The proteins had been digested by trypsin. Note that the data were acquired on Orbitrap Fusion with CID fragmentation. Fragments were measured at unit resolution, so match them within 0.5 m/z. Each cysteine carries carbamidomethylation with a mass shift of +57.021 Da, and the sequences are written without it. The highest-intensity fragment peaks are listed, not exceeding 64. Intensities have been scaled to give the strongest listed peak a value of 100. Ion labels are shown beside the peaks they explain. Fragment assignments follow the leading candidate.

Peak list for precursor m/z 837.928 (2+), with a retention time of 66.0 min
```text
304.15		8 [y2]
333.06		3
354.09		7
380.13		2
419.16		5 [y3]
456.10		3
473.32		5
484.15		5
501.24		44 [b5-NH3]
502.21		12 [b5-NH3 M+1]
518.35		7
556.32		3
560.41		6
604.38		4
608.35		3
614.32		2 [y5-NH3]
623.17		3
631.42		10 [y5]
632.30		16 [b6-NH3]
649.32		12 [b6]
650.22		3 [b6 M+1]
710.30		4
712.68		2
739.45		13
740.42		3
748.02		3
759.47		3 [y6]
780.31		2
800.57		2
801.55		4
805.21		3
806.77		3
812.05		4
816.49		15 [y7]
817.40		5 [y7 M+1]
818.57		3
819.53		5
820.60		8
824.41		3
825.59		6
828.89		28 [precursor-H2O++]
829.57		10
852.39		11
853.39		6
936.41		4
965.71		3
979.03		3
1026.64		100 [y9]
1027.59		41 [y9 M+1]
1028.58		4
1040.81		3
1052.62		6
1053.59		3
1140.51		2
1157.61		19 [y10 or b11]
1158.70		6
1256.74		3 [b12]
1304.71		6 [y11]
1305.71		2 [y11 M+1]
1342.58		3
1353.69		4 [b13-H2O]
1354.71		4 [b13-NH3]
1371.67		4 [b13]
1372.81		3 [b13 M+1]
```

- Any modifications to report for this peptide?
  No.

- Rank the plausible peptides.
  QGGQFMPLGQIVDER (very high)

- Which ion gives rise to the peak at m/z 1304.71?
  Identity of m/z 1304.71: y11 - the last 11 residues (FMPLGQIVDER), charge 1+.

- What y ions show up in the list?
  y2, y3, y5, y6, y7, y9 and y11.

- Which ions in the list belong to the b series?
  b6, b12 and b13.